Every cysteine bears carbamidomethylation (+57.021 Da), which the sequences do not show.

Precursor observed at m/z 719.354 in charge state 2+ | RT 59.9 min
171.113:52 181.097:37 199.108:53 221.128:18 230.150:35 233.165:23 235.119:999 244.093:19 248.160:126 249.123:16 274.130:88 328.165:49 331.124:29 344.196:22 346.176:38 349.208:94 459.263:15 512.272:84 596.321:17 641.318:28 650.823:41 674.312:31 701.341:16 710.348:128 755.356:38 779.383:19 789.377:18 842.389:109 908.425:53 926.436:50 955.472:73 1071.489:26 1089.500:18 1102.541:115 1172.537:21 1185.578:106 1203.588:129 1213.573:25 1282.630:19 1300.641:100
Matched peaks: 248.16 y2, 349.21 y3, 512.27 y4, 641.32 y5, 755.36 y6, 842.39 y7, 955.47 y8, 1102.54 y9, 1203.59 y10, 1300.64 y11, 650.82 y11++, 235.12 b2, 596.32 b5, 926.44 b8, 1089.50 b9, 230.15 y2-H2O, 1185.58 y10-H2O, 1282.63 y11-H2O, 779.38 b7-H2O, 908.43 b8-H2O, 1071.49 b9-H2O, 1172.54 b10-H2O, 710.35 prec-H2O++, 171.11 int. PT-CO, 181.10 int. PT-H2O, 199.11 int. PT, 221.13 int. TF-CO, 244.09 int. NE, 249.12 int. TF, 328.17 int. PTF-H2O, 331.12 int. SNE, 346.18 int. PTF, 459.26 int. PTFL
Top candidate: HPTFLSNEYTTK
Assignment confidence: 99%
Calculated mass: 1436.6936 Da
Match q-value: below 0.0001
Residues whose order the peaks leave open: T11-K12

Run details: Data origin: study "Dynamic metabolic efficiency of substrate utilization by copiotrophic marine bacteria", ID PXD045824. Organisms in this study: Alteromonas macleodii and Ruegeria pomeroyi DSS-3. Sample conditions: strain: DSS-3; material: cells; medium: glucose + acetate. Enzymatic digestion was performed using trypsin. The instrument was Orbitrap Fusion.